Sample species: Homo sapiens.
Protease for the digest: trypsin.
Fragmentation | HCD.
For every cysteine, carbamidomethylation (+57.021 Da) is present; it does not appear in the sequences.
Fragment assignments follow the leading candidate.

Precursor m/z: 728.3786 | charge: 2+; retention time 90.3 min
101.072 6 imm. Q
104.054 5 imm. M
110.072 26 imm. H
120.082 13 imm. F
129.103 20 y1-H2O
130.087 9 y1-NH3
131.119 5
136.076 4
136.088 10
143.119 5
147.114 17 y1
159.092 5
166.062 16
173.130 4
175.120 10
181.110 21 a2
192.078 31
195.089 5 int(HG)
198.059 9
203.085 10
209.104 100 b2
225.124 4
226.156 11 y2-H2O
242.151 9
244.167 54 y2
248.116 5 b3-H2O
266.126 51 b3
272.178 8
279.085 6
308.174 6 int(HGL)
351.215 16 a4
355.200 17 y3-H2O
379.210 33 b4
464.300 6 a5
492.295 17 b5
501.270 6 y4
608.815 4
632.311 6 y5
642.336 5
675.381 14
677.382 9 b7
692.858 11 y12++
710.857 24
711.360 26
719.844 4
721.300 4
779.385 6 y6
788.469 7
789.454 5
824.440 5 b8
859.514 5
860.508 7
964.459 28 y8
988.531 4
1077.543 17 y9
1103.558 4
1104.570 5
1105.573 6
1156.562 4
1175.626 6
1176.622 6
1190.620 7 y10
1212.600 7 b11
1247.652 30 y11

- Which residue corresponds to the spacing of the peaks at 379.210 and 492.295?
  Peak-to-peak difference 113.085; matches leucine or isoleucine (L/I), residue mass 113.084.

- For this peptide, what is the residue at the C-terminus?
  Residue: lysine (K).

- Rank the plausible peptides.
  AHGLIGQFMQEPK (firm)

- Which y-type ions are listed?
  y1, y2, y4, y5, y6, y8, y9, y10, y11 and y12.

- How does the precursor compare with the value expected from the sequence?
  Theoretical m/z = 728.3743, thus error = +5.9 ppm.

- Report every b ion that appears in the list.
  b2, b3, b4, b5, b7, b8 and b11.